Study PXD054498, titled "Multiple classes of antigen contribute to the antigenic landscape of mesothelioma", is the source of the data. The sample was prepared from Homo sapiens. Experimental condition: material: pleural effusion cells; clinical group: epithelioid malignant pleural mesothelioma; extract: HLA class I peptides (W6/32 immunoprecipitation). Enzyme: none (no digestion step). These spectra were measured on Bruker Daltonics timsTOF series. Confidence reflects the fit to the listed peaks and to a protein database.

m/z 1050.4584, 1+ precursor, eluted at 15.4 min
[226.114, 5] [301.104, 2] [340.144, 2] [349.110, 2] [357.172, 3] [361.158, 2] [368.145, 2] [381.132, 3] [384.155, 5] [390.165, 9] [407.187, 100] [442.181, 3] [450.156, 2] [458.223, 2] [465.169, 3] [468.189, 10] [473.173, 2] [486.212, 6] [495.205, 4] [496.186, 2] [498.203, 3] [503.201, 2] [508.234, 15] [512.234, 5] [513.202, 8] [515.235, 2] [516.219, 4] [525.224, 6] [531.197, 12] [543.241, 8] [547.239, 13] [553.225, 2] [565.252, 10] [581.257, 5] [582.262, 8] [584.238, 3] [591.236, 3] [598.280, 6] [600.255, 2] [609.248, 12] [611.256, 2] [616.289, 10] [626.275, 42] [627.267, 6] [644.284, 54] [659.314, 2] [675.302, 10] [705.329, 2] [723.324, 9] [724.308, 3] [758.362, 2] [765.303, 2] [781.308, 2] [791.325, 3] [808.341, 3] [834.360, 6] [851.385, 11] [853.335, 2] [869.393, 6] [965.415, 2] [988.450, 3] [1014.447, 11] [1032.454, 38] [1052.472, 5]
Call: ELDQGTPQY (confidence 99%)
Mods: none | Molecular formula: C45H67N11O18 | Monoisotopic mass: 1049.4666 Da | Precursor mass error: -14.7 ppm | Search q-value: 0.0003 | Source protein: Protein kinase C and casein kinase substrate in neurons protein 2 (PACSIN2, Q9UNF0) | Protein's organism: Homo sapiens | Neutral mass: 1049.451 Da | Residues the ladder does not order: E1-L2, D3-Q4, P7-Q8
Peak annotations:
- 226.114: internal PQ
- 357.172: internal LDQ
- 407.187: y3
- 458.223: a4
- 486.212: b4
- 508.234: y4
- 515.235: a5
- 525.224: b5-H2O
- 543.241: b5
- 547.239: y5-H2O
- 565.252: y5
- 616.289: a6
- 626.275: b6-H2O
- 627.267: b6-NH3
- 644.284: b6
- 675.302: y6-H2O
- 723.324: b7-H2O
- 724.308: b7-NH3
- 791.325: y7-NH3
- 808.341: y7
- 851.385: b8-H2O
- 869.393: b8
- 1032.454: parent-H2O